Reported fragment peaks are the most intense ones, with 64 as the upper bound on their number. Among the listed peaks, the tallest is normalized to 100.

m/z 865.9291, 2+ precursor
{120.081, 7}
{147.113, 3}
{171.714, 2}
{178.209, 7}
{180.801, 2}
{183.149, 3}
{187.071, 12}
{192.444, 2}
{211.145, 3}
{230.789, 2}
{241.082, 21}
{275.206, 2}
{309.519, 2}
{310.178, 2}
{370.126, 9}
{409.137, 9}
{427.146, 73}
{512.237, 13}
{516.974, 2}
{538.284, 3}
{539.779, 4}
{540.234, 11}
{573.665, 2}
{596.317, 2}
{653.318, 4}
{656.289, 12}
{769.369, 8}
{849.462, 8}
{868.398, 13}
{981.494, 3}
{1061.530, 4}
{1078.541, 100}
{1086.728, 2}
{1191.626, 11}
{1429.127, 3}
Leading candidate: [Gln->pyro-Glu]-QEEGLLPLNTDDIYK
Confidence: 99%
Modifications: cyclisation to pyroglutamate on the N-terminus; Chemical formula: C77H119N17O28; Monoisotopic mass: 1729.8410 Da; Source protein: Fatty acid synthase (LOC113498344, A0A7E5W0P0); Protein's organism: Trichoplusia ni; Neutral mass: 1729.844 Da; Order not fixed by the main ion series: Q1-E2, N9-T10, D12-I13
Matched peaks:
y1: 147.113
LP-CO internal: 183.149
EG internal: 187.071
LP internal: 211.145
b2: 241.082
y2: 310.178
b3: 370.126
b4-H2O: 409.137
b4: 427.146
a5: 512.237
y4: 538.284
y9++: 539.779
b5: 540.234
y10++: 596.317
b6: 653.318
PLNTDD internal: 656.289
y7: 868.398
y8: 981.494
b10-NH3: 1061.530
b10: 1078.541
y10: 1191.626

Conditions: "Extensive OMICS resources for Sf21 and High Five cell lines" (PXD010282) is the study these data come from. The study covers Spodoptera frugiperda and Trichoplusia ni. Recorded for this sample: strain: High Five; material: cells; extract: tryptic peptides, high pH reversed-phase prefractionated; method: MaxQuant Andromeda peak list, HCD FTMS. Proteins were digested with trypsin. Fragments with a clear isotope pattern were recalculated as singly charged ions.